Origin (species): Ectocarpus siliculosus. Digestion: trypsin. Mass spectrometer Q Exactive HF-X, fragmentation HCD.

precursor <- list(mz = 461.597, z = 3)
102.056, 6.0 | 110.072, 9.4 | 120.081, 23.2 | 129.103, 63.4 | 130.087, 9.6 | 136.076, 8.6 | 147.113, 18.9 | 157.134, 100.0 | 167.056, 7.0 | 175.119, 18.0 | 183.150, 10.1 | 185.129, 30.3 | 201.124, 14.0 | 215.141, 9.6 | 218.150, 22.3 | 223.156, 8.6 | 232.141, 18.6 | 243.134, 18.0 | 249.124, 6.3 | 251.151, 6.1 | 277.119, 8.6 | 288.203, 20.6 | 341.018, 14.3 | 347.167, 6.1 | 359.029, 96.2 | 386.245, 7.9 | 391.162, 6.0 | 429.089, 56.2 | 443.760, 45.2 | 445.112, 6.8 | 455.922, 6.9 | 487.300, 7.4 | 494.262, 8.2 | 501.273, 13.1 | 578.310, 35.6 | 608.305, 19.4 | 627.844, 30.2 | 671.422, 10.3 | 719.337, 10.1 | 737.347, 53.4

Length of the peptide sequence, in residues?
Peptide length = 12 residues.

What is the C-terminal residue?
It is arginine (R).

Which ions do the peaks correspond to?
y1 +R 175.119; y2 +L 288.203; y6^2+ 386.245; y7^2+ +D 443.760; y8^2+ +N[Deamidated] 501.273; y10^2+ +GP 578.310; y11^2+ +V 627.844; precursor-NH3^3+ 455.922; immonium E 102.056

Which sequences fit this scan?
{"KVGPN[Deamidated]DRVVELR": "99%"}

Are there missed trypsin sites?
Missed after K1 and R7; count 2.

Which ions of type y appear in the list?
y1, y2, y6, y7, y8, y10 and y11.

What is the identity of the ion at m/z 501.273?
Assignment for m/z 501.273: y8^2+, i.e. the last 8 residues (NDRVVELR), charge 2+.